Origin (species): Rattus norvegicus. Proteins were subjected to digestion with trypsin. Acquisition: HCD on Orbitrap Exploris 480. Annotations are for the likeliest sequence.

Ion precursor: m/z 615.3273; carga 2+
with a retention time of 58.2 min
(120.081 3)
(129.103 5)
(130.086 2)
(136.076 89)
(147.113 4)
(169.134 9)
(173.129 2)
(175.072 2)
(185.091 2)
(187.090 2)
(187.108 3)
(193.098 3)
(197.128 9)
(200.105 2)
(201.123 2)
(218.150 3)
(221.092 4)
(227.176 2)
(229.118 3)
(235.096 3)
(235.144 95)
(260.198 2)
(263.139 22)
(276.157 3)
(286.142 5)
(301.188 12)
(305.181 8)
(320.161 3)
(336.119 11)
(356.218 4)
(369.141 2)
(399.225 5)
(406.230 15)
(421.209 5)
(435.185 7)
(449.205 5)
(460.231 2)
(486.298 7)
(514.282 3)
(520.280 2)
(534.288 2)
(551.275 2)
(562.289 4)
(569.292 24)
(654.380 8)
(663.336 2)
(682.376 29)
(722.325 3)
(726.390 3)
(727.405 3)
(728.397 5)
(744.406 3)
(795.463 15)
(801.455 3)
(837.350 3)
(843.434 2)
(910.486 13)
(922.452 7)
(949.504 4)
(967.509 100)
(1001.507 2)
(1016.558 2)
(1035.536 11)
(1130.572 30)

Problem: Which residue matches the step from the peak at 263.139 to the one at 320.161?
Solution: They sit 57.022 apart, and that matches glycine (G) (residue mass 57.021).

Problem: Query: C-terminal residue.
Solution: K, that is, lysine.

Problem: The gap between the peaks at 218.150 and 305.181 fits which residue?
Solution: The spacing of 87.031 matches serine (S), whose residue mass is 87.032.

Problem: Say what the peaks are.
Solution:
y(1)	147.11
y(2)	218.15
y(3)	305.18
y(4)	406.23
y(5)	569.29
y(6)	682.38
y(7)	795.46
y(8)	910.49
y(9)	967.51
y(10)	1130.57
b(2)	263.14
b(3)	320.16
b(4)	435.19
y(1)-H2O	129.10
y(1)-NH3	130.09
y(2)-NH3	201.12
y(9)-H2O	949.50
a(2)	235.14
int(YG-CO)	193.10
int(YG)	221.09
int(II)	227.18
int(DI)	229.12
int(GDI)	286.14
int(YGD)	336.12
int(GDII)	399.23
int(YGDI)	449.21
imm. Y	136.08

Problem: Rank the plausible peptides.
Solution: VYGDIIYTSAK, probability 99%

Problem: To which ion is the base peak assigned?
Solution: m/z 967.509 is due to y(9), that is, the last 9 residues (GDIIYTSAK), charge 1+.

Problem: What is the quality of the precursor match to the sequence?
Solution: Theoretical m/z = 615.3243, thus error = +5.0 ppm.

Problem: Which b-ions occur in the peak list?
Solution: b2, b3 and b4.

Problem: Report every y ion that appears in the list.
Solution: y1, y2, y3, y4, y5, y6, y7, y8, y9 and y10.